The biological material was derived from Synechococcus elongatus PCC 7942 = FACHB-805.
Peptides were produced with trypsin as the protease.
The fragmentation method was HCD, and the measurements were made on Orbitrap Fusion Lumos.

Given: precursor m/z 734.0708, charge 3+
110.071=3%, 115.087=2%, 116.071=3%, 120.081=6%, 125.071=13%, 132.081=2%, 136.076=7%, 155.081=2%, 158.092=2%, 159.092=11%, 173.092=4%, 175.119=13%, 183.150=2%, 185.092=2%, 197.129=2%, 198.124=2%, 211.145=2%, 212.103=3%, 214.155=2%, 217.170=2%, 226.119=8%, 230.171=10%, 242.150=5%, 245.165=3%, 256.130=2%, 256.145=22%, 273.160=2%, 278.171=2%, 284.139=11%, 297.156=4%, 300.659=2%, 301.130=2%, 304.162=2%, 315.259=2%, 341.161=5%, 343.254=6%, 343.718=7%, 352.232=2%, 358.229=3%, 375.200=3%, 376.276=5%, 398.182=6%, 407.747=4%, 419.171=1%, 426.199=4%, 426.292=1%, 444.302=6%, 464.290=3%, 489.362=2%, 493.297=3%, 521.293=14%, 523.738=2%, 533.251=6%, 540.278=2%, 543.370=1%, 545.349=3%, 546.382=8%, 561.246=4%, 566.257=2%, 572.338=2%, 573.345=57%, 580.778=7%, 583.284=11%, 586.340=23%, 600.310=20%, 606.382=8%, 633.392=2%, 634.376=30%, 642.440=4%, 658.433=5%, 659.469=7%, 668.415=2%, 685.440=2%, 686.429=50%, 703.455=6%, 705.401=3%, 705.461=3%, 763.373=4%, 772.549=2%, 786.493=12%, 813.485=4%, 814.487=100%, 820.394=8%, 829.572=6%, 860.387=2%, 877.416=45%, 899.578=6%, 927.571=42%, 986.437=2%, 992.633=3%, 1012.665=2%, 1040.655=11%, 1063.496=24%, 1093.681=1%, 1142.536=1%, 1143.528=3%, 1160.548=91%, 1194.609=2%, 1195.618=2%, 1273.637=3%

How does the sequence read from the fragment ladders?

The 3+ precursor at m/z 734.0708 corresponds to a neutral mass of 2199.191 Da.

Take water plus a proton (19.018) as the start and read the y series from the C-terminus:
y1 175.119: +156.101 = R
y2 304.162: +129.043 = E
y3 375.200: +71.038 = A
y5 600.310: +225.110 = a gap that fits P + Q (order open)
y6 763.373: +163.063 = Y
y7 820.394: +57.021 = G
y8 877.416: +57.022 = G
y9 1063.496: +186.080 = W
y10 1160.548: +97.052 = P
y11 1273.637: +113.089 = L/I
Last y ion to MH+: 926.56 = a gap, left open

b fragments, read from the N-terminus, starting with one proton (1.007):
b1 343.254: +342.247 = L/I with the terminal +229.16
b2 444.302: +101.048 = T
b3 573.345: +129.043 = E
b4 686.429: +113.084 = L/I
b5 814.487: +128.058 = Q
b6 927.571: +113.084 = L/I
b7 1040.655: +113.084 = L/I

That gives [+229.1629]-LTELQLLPWGGY(225.110 Da)AER; these steps do not settle the rest. Read L as L or I.

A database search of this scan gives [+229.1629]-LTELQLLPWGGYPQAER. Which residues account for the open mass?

225.110 Da is PQ, whose residues add up to 225.111.
Peptide mass: 2199.189 Da (calculated).

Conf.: 99%
Annotation: imm. Y (136.076), y1-NH3 (158.092), imm. W (159.092), y1 (175.119), int. LP-CO (183.150), int. PQ-CO (198.124), int. LP (211.145), int. LQ-CO (214.155), int. PQ (226.119), cleaved tag (230.171), int. LQ (242.150), int. PW-CO (256.145), int. PW (284.139), int. PQA (297.156), y5^2+ (300.659), int. WGG (301.130), y2 (304.162), a1 (315.259), int. PWG (341.161), b1 (343.254), y3 (375.200), int. PWGG (398.182), int. PQAE (426.199), b2-H2O (426.292), b2 (444.302), y9-NH3^2+ (523.738), a3 (545.349), int. PWGGY (561.246), b3 (573.345), y10^2+ (580.778), y5-NH3 (583.284), y5 (600.310), a4 (658.433), b4-H2O (668.415), b4 (686.429), y6 (763.373), a5 (786.493), b5 (814.487), y7 (820.394), y8-NH3 (860.387), y8 (877.416), a6 (899.578), b6 (927.571), a7 (1012.665), b7 (1040.655), y9 (1063.496), y10-H2O (1142.536), y10-NH3 (1143.528), y10 (1160.548), y11 (1273.637)